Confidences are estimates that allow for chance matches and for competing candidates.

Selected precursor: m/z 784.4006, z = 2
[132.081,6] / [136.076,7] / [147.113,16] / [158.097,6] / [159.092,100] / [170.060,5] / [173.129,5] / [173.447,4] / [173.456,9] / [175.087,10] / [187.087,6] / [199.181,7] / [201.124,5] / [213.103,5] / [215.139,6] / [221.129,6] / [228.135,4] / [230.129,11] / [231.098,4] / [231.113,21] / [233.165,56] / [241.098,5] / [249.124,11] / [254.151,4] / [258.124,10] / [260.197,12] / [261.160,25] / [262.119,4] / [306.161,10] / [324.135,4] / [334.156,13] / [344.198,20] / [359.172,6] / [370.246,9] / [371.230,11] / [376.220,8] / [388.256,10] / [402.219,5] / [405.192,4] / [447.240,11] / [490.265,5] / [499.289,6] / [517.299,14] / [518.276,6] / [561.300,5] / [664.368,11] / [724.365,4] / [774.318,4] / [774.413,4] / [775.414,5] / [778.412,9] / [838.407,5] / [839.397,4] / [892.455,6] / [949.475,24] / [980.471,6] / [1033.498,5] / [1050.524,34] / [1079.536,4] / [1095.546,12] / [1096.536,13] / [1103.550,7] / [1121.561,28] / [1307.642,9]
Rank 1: IFWATGNNFEQLK, 99%
Mass error: +2.3 ppm; Explained intensity: 66%; Backbone bonds with an ion: 11 of 12; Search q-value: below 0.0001; Protein: UDP-N-acetylglucosamine--N-acetylmuramyl-(pentapeptide) pyrophosphoryl-undecaprenol N-acetylglucosamine transferase (murG, Q8R5N5); Position in protein: 219-231; Measured neutral mass: 1566.787 Da; Order taken from the database: I1-F2
Ions assigned: {"147.113": "y1", "260.197": "y2", "388.256": "y3", "517.299": "y4", "664.368": "y5", "778.412": "y6", "892.455": "y7", "949.475": "y8", "1050.524": "y9", "1121.561": "y10", "1307.642": "y11", "261.160": "b2", "447.240": "b3", "518.276": "b4", "370.246": "y3-H2O", "371.230": "y3-NH3", "499.289": "y4-H2O", "1103.550": "y10-H2O", "1033.498": "b9-H2O", "233.165": "a2", "230.129": "int(WA-CO)", "258.124": "int(WA)", "262.119": "int(NF)", "306.161": "int(FW-CO)", "334.156": "int(FW)", "359.172": "int(WAT)", "405.192": "int(FWA)", "159.092": "immonium W"}

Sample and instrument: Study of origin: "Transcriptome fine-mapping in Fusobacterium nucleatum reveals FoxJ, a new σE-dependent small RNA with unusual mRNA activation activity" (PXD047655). The sample derives from Fusobacterium nucleatum subsp. nucleatum ATCC 23726. The sample: strain: ATCC 23726; material: cells; genome: NZ_CP028109.1. enzyme=trypsin. Fragmentation: HCD; instrument: Orbitrap Fusion.